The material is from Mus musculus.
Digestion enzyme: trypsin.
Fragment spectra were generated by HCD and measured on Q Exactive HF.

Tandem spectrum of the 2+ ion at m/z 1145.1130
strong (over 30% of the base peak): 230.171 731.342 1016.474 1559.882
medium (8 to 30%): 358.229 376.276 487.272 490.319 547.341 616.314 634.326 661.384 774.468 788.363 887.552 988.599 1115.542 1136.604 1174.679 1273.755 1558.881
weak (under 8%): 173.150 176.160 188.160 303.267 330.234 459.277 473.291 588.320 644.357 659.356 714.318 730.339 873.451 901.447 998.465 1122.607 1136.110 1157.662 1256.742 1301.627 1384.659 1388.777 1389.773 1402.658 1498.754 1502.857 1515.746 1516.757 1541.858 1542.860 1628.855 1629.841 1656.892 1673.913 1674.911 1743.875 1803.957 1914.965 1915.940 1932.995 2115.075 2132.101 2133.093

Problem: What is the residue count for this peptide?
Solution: Peptide length = 16 residues.

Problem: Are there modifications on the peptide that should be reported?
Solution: Yes, this peptide carries a TMT 6/10/11-plex tag on the N-terminus and a TMT 6/10/11-plex tag on K16.

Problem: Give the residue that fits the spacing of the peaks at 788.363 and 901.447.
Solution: Difference 113.084, in line with leucine or isoleucine (L/I) (residue mass 113.084).

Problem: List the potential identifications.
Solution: (tmt)-QEEDGIDVWTLLNGNK(tmt)
Estimated confidence: 99%

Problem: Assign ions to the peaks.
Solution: 230.171 -> intact tag, 330.234 -> a1, 358.229 -> b1, 376.276 -> y1, 459.277 -> a2, 473.291 -> y2-17, 487.272 -> b2, 490.319 -> y2, 547.341 -> y3, 588.320 -> a3, 616.314 -> b3, 644.357 -> y4-17, 661.384 -> y4, 714.318 -> b4-17, 731.342 -> b4, 774.468 -> y5, 788.363 -> b5, 873.451 -> a6, 887.552 -> y6, 901.447 -> b6, 988.599 -> y7, 998.465 -> b7-18, 1016.474 -> b7, 1115.542 -> b8, 1136.110 -> precursor-18(2+), 1136.604 -> precursor-17(2+), 1157.662 -> y8-17, 1174.679 -> y8, 1273.755 -> y9, 1301.627 -> b9, 1384.659 -> b10-18, 1388.777 -> y10, 1389.773 -> y10 iso1, 1402.658 -> b10, 1515.746 -> b11, 1516.757 -> b11 iso1, 1541.858 -> y12-17, 1542.860 -> y12-17 iso1, 1558.881 -> y12, 1559.882 -> y12 iso1, 1656.892 -> y13-17, 1673.913 -> y13, 1674.911 -> y13 iso1, 1914.965 -> y15-17

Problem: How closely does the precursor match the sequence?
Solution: We calculate m/z 1145.1100, so the error is +2.6 ppm.

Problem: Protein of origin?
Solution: Selenoprotein P (Selenop, P70274), residues 116 to 131.